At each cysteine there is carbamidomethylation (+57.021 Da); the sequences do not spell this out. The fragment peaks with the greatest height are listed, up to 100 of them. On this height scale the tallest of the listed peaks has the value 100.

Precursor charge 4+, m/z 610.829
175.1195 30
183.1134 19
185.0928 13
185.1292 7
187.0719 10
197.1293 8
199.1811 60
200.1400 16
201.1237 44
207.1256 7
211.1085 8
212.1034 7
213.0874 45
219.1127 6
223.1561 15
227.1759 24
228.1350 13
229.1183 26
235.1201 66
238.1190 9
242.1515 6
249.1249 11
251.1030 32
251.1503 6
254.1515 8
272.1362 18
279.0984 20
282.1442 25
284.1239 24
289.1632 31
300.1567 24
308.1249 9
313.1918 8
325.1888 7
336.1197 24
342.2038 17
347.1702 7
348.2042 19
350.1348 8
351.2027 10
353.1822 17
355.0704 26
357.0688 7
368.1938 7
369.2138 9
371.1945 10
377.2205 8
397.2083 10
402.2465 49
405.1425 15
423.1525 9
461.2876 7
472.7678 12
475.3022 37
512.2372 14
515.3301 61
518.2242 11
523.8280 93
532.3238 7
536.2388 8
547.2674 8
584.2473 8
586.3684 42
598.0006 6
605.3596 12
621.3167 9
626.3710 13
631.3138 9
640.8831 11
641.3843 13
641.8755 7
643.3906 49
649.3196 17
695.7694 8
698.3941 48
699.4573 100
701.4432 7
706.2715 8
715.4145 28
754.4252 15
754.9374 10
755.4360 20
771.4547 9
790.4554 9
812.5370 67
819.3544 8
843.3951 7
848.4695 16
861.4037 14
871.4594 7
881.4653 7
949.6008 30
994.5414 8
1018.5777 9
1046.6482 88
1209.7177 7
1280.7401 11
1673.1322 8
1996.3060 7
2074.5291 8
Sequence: LIDYGSPDALDAYPHILALINR [99%]
Elemental formula: C112H174N28O33; Calculated mass: 2439.2798 Da; Backbone bonds with an ion: 17 of 21; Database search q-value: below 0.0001; Observed mass: 2439.287 Da; Residues whose order the peaks leave open: Y4-S6, P7-D8
Interpreted peaks: 175.1195 is y1, 289.1632 is y2, 402.2465 is y3, 515.3301 is y4, 586.3684 is y5, 699.4573 is y6, 812.5370 is y7, 949.6008 is y8, 475.3022 is y8 2+, 1046.6482 is y9, 523.8280 is y9 2+, 1209.7177 is y10, 605.3596 is y10 2+, 1280.7401 is y11, 640.8831 is y11 2+, 698.3941 is y12 2+, 754.9374 is y13 2+, 790.4554 is y14 2+, 598.0006 is y16 3+, 227.1759 is b2, 342.2038 is b3, 649.3196 is b6, 861.4037 is b8, 272.1362 is y2-NH3, 631.3138 is b6-H2O, 843.3951 is b8-H2O, 199.1811 is a2, 185.0928 is internal-SP, 185.1292 is internal-AL, 187.0719 is internal-DA, 200.1400 is internal-IN-CO, 201.1237 is internal-ID-CO, 207.1256 is internal-PH-CO, 213.0874 is internal-PD, 223.1561 is internal-HI-CO, 228.1350 is internal-IN, 229.1183 is internal-ID, 235.1201 is internal-PH, 251.1030 is internal-DY-CO, 251.1503 is internal-HI, 279.0984 is internal-DY, 284.1239 is internal-PDA, 300.1567 is internal-DAL, 308.1249 is internal-YGS, 336.1197 is internal-DYG, 348.2042 is internal-PHI, 350.1348 is internal-DAY, 371.1945 is internal-ALDA, 397.2083 is internal-PDAL, 423.1525 is internal-DYGS, 461.2876 is internal-PHIL, 512.2372 is internal-PDALD, 532.3238 is internal-PHILA, 641.3843 is y11 2+ iso1

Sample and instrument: Cleaved with trypsin. The experiment used HCD for fragmentation.